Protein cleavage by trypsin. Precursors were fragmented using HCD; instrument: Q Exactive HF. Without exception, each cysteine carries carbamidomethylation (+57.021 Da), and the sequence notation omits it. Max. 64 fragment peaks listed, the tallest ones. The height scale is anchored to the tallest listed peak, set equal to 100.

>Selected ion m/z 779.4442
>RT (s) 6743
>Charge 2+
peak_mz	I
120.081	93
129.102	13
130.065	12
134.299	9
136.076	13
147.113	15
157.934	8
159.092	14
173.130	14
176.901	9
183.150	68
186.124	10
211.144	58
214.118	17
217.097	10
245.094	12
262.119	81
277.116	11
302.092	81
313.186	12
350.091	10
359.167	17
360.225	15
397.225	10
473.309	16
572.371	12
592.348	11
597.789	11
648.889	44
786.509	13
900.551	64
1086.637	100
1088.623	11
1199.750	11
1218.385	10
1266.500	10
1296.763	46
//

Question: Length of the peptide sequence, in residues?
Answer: The peptide has 14 residues.

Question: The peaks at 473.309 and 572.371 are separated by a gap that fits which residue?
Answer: The spacing of 99.062 matches valine (V), whose residue mass is 99.068.

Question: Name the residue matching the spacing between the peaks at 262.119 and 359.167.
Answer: They sit 97.048 apart, and that matches proline (P) (residue mass 97.053).

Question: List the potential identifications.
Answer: FNPLWNTLVLGGVK
Estimated confidence: very high

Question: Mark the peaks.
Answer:
imm F 120.08
y1-H2O 129.10
y1 147.11
imm W 159.09
internal PL-CO 183.15
internal PL 211.14
internal GGV 214.12
b2-NH3 245.09
b2 262.12
b3 359.17
y4 360.23
internal PLW 397.23
y5 473.31
y6 572.37
y12++ 648.89
y8 786.51
y9 900.55
y10 1086.64
y12 1296.76